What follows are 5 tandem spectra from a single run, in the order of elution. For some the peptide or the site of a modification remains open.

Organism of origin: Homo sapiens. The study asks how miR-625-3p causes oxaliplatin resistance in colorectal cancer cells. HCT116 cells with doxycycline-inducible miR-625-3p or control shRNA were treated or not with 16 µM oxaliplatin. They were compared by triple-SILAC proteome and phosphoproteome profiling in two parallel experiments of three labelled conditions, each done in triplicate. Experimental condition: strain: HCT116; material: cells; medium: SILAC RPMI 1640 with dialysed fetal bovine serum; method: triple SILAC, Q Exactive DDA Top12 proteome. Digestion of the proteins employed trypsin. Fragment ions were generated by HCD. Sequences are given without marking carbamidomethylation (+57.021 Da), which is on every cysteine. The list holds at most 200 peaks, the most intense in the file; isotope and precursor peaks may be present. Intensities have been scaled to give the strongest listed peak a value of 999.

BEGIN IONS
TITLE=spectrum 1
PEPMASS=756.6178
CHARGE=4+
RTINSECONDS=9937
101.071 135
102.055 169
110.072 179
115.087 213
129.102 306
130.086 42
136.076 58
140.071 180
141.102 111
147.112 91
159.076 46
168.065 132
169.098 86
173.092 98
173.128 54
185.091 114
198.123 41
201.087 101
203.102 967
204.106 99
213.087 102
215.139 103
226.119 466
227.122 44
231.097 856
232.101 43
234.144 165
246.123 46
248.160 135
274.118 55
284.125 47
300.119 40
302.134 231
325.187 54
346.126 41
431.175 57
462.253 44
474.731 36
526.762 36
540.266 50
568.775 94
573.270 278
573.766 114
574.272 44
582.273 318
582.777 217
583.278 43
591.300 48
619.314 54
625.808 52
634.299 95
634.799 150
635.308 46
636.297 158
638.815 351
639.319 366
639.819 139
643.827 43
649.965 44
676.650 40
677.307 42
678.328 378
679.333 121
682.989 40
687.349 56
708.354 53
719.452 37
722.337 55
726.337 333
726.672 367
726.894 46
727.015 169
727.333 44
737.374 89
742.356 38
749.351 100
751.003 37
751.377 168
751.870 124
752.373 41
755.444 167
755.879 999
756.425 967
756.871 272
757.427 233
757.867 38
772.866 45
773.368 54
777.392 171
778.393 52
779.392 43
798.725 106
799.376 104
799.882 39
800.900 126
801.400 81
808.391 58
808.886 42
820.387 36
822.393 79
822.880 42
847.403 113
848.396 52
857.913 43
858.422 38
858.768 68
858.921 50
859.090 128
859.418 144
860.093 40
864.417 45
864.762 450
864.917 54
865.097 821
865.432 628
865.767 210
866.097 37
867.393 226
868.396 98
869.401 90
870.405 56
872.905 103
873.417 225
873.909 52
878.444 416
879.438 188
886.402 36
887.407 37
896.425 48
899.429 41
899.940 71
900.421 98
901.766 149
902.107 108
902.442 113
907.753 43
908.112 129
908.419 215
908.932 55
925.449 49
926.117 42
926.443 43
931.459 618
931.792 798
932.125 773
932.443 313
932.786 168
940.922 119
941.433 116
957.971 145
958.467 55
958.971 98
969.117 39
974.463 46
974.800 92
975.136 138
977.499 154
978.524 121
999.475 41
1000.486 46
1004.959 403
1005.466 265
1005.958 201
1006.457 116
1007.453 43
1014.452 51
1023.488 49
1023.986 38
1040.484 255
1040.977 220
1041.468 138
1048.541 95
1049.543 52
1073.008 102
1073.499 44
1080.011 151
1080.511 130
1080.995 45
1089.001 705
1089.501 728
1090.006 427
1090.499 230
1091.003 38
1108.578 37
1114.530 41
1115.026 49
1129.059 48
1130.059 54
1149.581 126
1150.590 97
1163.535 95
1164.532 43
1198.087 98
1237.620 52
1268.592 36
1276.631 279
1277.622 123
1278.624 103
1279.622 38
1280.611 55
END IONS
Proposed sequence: TEAEPTHVNEEKLEHETAVTVSEEVSK at M+1, probability 90%
Explained peaks:
  147.112 y1
  234.144 y2
  462.253 y4
  591.300 y5
  678.328 y6
  777.392 y7
  878.444 y8
  977.499 y9
  1048.541 y10
  1149.581 y11
  708.354 y13++
  772.866 y14++
  957.971 y17++
  1129.059 y20++
  798.725 y21+++
  864.762 y23+++
  931.459 y25+++
  974.463 y26+++
  231.097 b2
  302.134 b3
  431.175 b4
  872.905 b15++
  582.273 b15+++
  1023.488 b18++
  1073.008 b19++
  749.351 b20+++
  129.102 y1-H2O
  130.086 y1-NH3
  213.087 b2-H2O
  284.125 b3-H2O
  847.403 b8-H2O
  1014.452 b18-H2O++
  1114.530 b20-H2O++
  203.102 a2
  346.126 int SEE
  102.055 imm E
  110.072 imm H
  204.106 a2 13C
  232.101 b2 13C
  679.333 y6 13C
  773.368 y14++ 13C
  778.393 y7 13C
  779.392 y7 13C2
  865.097 y23+++ 13C
  865.432 y23+++ 13C2
  865.767 y23+++ 13C3
  931.792 y25+++ 13C
  932.125 y25+++ 13C2
  958.467 y17++ 13C
  958.971 y17++ 13C2
  974.800 y26+++ 13C
  975.136 y26+++ 13C2
  1023.986 b18++ 13C
  1049.543 y10 13C
  1115.026 b20-H2O++ 13C
  1150.590 y11 13C

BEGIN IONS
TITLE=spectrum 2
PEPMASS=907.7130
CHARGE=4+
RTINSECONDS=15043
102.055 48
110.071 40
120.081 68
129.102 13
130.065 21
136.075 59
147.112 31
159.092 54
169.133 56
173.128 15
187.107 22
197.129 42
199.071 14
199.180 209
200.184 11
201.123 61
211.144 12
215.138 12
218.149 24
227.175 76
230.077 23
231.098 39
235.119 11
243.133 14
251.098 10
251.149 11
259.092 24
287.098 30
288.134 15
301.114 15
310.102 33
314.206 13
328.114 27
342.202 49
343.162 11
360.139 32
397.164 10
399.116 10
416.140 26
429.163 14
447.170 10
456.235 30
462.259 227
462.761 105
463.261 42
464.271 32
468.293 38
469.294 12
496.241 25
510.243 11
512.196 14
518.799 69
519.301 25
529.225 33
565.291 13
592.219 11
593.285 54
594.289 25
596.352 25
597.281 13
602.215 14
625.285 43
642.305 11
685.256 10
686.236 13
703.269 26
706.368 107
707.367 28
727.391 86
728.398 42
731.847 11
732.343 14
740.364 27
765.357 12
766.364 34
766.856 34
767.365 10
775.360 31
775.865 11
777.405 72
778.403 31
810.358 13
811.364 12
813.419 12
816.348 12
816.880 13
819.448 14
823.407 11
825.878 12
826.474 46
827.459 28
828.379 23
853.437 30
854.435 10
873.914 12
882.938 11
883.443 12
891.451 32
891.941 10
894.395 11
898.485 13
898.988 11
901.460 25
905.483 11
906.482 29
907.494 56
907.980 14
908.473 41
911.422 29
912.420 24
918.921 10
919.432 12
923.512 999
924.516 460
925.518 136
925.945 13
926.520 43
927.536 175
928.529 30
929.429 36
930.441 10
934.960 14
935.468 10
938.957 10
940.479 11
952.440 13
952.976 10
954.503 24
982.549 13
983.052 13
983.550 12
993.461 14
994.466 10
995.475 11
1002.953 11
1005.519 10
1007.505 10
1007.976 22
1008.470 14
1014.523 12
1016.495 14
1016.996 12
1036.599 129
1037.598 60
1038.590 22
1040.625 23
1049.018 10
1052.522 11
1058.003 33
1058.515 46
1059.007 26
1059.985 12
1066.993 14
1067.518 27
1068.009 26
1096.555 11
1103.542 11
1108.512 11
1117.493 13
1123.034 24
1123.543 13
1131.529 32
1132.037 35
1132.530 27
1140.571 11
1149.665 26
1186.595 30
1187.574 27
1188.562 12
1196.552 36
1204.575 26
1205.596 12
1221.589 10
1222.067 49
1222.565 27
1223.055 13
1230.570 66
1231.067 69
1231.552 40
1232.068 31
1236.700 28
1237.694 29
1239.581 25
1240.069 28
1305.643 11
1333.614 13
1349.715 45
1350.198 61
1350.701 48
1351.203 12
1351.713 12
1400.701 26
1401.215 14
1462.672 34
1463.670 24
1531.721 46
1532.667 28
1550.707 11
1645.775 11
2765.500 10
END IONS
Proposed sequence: ILDNGEWTPTLQHYLSYTEESLLPVMQHLAK at M+1, probability 90%
Explained peaks:
  147.112 y1
  218.149 y2
  468.293 y4
  596.352 y5
  727.391 y6
  243.133 y6+++
  826.474 y7
  923.512 y8
  462.259 y8++
  1036.599 y9
  518.799 y9++
  1149.665 y10
  1236.700 y11
  1349.715 y23++
  227.175 b2
  342.202 b3
  642.305 b6
  828.379 b7
  929.429 b8
  891.451 b15++
  934.960 b16++
  1016.495 b17++
  1131.529 b19++
  1239.581 b21++
  129.102 y1-H2O
  201.123 y2-NH3
  1052.522 y18-H2O++
  496.241 b5-NH3
  625.285 b6-NH3
  911.422 b8-H2O
  882.938 b15-NH3++
  925.945 b16-H2O++
  1007.505 b17-H2O++
  1007.976 b17-NH3++
  1058.003 b18-H2O++
  1123.034 b19-NH3++
  1230.570 b21-H2O++
  199.180 a2
  314.206 a3
  169.133 int PV-CO
  197.129 int PV
  211.144 int LP
  215.138 int TL
  230.077 int DN
  231.098 int TE
  251.149 int HL
  259.092 int EE
  287.098 int DNG
  288.134 int WT
  301.114 int NGE
  343.162 int LDN
  360.139 int TEE
  397.164 int MQH
  416.140 int DNGE
  447.170 int TEES
  593.285 int PVMQH
  706.368 int PVMQHL
  102.055 imm E
  110.071 imm H
  136.075 imm Y
  159.092 imm W
  200.184 a2 13C
  462.761 y8++ 13C
  463.261 y8++ 13C2
  469.294 y4 13C
  519.301 y9++ 13C
  594.289 int PVMQH 13C
  707.367 int PVMQHL 13C
  728.398 y6 13C
  883.443 b15-NH3++ 13C
  912.420 b8-H2O 13C
  924.516 y8 13C
  925.518 y8 13C2
  926.520 y8 13C3
  935.468 b16++ 13C
  1008.470 b17-NH3++ 13C
  1016.996 b17++ 13C
  1037.598 y9 13C
  1123.543 b19-NH3++ 13C
  1132.037 b19++ 13C
  1132.530 b19++ 13C2
  1231.067 b21-H2O++ 13C
  1237.694 y11 13C

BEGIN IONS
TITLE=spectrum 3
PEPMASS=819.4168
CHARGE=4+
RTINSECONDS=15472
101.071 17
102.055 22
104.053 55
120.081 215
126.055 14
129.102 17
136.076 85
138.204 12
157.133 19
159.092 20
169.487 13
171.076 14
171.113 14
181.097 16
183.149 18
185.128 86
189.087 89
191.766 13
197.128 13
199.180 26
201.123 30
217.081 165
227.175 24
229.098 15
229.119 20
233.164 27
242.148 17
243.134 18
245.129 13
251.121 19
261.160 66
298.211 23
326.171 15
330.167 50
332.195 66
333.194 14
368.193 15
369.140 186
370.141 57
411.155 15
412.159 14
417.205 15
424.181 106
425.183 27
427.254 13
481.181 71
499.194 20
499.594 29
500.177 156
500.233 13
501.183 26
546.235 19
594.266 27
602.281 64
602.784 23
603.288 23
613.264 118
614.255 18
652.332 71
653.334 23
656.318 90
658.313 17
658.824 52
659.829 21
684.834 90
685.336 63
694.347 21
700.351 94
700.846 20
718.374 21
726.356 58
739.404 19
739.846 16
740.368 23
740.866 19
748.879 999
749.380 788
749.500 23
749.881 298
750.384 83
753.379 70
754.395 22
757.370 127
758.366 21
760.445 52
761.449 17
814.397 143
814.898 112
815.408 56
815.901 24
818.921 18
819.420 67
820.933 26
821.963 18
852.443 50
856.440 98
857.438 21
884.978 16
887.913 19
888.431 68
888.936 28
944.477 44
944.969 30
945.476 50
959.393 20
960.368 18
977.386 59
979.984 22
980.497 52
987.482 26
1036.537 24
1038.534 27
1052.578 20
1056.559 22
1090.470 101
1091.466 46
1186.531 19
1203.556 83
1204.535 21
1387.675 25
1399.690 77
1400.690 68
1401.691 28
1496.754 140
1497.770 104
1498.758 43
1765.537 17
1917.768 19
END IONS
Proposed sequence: SELSGNMEELILALFMPPTYYDAWSLRK, probability 90%
Explained peaks:
  760.445 y6
  1038.534 y8
  1399.690 y11
  700.351 y11++
  1496.754 y12
  748.879 y12++
  499.594 y12+++
  814.397 y13++
  944.477 y15++
  979.984 y16++
  1036.537 y17++
  217.081 b2
  330.167 b3
  977.386 b9
  1090.470 b10
  1203.556 b11
  1387.675 b13
  129.102 y1-H2O
  740.368 y12-NH3++
  960.368 b9-NH3
  1186.531 b11-NH3
  189.087 a2
  157.133 int LA-CO
  185.128 int LA
  199.180 int LI-CO
  201.123 int LS
  227.175 int LI
  229.098 int MP
  233.164 int LF-CO
  243.134 int EL
  261.160 int LF
  298.211 int ILA
  332.195 int ALF
  102.055 imm E
  104.053 imm M
  120.081 imm F
  136.076 imm Y
  159.092 imm W
  740.866 y12-NH3++ 13C
  749.380 y12++ 13C
  749.881 y12++ 13C2
  750.384 y12++ 13C3
  761.449 y6 13C
  814.898 y13++ 13C
  1091.466 b10 13C
  1400.690 y11 13C
  1401.691 y11 13C2
  1497.770 y12 13C

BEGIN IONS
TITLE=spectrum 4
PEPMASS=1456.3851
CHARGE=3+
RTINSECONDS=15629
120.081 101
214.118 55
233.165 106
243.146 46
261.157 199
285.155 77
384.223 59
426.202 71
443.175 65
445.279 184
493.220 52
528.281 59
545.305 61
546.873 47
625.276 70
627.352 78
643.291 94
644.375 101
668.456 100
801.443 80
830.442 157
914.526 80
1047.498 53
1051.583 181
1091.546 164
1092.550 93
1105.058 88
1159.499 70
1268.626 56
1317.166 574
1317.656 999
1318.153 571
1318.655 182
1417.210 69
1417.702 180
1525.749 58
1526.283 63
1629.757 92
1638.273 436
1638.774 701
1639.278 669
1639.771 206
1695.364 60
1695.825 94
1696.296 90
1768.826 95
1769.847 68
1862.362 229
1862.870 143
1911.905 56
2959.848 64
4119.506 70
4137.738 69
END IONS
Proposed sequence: FLLGNVADFNPETDSIPVNDMYVIDQYMLHLLQDLANK at M+1, probability 45%; or FLLGNVADFN[+0.9840]PETDSIPVNDMYVIDQYMLHLLQDLANK, probability 40%
Explained peaks for the leading candidate:
  445.279 y4
  801.443 y7
  914.526 y8
  1051.583 y9
  1268.626 y21++
  1317.166 y22++
  1417.210 y24++
  261.157 b2
  545.305 b5
  644.375 b6
  830.442 b8
  1091.546 b10
  243.146 b2-H2O
  528.281 b5-NH3
  627.352 b6-NH3
  233.165 a2
  214.118 int NV
  285.155 int LGN
  384.223 int LGNV
  443.175 int PETD
  643.291 int PETDSI
  120.081 imm F
  1092.550 b10 13C
  1317.656 y22++ 13C
  1318.153 y22++ 13C2
  1318.655 y22++ 13C3
  1417.702 y24++ 13C

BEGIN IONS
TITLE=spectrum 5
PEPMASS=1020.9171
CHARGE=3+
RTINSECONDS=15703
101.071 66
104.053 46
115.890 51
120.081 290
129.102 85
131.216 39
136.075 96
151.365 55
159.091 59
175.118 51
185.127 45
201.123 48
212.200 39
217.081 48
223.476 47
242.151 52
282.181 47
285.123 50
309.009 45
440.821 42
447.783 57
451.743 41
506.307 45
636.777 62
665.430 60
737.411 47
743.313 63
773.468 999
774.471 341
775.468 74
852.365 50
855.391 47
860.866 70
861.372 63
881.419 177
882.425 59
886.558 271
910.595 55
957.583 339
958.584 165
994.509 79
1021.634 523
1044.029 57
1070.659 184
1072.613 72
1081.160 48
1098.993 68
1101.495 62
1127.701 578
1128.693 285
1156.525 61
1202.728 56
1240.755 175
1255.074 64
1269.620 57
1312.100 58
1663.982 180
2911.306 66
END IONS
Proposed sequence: SENAGAQGWLAALKPLAAALGLALPGLALFR, probability 90%
Explained peaks:
  175.118 y1
  506.307 y4
  773.468 y7
  886.558 y8
  957.583 y9
  1070.659 y10
  1127.701 y11
  1240.755 y12
  217.081 b2
  1156.525 b12
  1269.620 b13
  185.127 int LA
  242.151 int ALG
  282.181 int PLA
  101.071 imm Q
  120.081 imm F
  159.091 imm W
  774.471 y7 13C
  775.468 y7 13C2
  958.584 y9 13C